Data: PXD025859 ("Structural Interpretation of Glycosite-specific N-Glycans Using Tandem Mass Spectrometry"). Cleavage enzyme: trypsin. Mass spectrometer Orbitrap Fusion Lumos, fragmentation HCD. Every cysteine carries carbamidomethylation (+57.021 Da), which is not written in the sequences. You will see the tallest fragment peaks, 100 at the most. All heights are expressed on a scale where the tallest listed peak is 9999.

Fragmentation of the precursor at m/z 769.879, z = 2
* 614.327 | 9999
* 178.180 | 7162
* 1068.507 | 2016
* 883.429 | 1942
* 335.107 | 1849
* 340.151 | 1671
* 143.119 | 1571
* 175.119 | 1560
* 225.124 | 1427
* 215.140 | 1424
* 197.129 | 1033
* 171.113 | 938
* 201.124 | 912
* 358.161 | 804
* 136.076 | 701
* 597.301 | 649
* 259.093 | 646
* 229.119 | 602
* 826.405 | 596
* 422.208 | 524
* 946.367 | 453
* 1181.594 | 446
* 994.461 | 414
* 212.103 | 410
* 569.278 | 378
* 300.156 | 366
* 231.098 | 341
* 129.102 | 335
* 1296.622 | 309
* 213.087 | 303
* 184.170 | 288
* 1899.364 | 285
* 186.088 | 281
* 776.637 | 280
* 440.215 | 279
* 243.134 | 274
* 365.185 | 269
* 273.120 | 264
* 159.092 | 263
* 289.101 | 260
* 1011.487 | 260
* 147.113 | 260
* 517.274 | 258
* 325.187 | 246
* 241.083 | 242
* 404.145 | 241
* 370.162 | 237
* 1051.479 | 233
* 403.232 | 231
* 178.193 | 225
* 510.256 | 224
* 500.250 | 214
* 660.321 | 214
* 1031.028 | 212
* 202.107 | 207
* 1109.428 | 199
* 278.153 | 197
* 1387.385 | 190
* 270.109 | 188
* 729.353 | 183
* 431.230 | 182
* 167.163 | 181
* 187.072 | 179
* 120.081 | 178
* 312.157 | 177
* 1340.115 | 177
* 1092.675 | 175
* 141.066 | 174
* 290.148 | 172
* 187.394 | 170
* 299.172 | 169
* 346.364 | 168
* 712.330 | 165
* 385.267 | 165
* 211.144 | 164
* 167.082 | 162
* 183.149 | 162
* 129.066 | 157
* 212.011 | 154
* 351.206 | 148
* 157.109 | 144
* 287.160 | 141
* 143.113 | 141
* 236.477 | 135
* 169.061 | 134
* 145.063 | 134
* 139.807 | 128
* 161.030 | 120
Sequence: ELDLGQGPDPNLDR, probability 99%
PTMs: none | Calculated mass: 1537.7372 Da | Intensity explained: 59% | Bonds covered: 12 of 13 | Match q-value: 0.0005 | Source protein: Protein bassoon (Bsn, O88737) | Residues: 955-968 | Measured neutral mass: 1537.743 Da | Cleavage: one end was not made by the enzyme
What each peak is: [(175.119, "y1"), (290.148, "y2"), (403.232, "y3"), (517.274, "y4"), (614.327, "y5"), (729.353, "y6"), (826.405, "y7"), (883.429, "y8"), (1011.487, "y9"), (1068.507, "y10"), (1181.594, "y11"), (1296.622, "y12"), (243.134, "b2"), (358.161, "b3"), (157.109, "y1-H2O"), (273.120, "y2-NH3"), (500.250, "y4-NH3"), (597.301, "y5-NH3"), (712.330, "y6-NH3"), (994.461, "y9-NH3"), (1051.479, "y10-NH3"), (225.124, "b2-H2O"), (340.151, "b3-H2O"), (510.256, "b5-H2O"), (215.140, "a2"), (143.119, "internal LG-CO"), (171.113, "internal LG"), (186.088, "internal GQ"), (201.124, "internal LD-CO"), (212.103, "internal PN"), (213.087, "internal PD"), (229.119, "internal LD"), (270.109, "internal GPD"), (299.172, "internal LGQ"), (325.187, "internal PNL"), (440.215, "internal DPNL")]